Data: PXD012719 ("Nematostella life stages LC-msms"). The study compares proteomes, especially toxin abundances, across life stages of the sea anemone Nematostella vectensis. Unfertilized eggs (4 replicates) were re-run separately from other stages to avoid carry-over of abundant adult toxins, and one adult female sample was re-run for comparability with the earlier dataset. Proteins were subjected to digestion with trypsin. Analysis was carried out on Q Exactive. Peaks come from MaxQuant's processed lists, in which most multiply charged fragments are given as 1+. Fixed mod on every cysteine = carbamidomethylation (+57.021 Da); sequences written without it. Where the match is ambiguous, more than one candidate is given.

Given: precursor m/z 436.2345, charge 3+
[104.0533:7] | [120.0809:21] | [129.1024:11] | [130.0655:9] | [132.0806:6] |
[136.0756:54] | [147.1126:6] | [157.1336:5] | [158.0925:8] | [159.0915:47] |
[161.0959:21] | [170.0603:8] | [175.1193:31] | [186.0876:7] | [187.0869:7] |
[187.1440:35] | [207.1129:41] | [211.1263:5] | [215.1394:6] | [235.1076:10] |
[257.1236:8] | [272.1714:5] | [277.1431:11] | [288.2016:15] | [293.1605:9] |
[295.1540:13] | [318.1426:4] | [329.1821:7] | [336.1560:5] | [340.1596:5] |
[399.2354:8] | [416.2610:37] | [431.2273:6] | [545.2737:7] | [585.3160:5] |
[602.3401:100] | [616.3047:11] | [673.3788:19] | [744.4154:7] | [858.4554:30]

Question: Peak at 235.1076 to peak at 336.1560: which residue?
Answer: The spacing comes out at 101.0484. That corresponds to threonine (T), residue mass 101.0477.

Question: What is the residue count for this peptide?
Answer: 11 residues.

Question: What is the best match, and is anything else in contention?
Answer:
1. AYTINAAWQLR (prob. 0.99)

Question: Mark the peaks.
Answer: {"imm. Y": 136.0756, "y1-NH3": 158.0925, "imm. W": 159.0915, "y1": 175.1193, "internal-NA": 186.0876, "internal-TI-CO": 187.1440, "a2": 207.1129, "internal-TI": 215.1394, "b2": 235.1076, "internal-NAA": 257.1236, "y2": 288.2016, "y4-NH3^2+": 293.1605, "b3-H2O": 318.1426, "internal-TIN": 329.1821, "b3": 336.1560, "y3-NH3": 399.2354, "y3": 416.2610, "b4-H2O": 431.2273, "b5-H2O": 545.2737, "y4-NH3": 585.3160, "y4": 602.3401, "b6-H2O": 616.3047, "y5": 673.3788, "y6": 744.4154, "y7": 858.4554}

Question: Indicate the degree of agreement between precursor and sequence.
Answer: From the calculated m/z, 436.2349, an error of -1.0 ppm follows.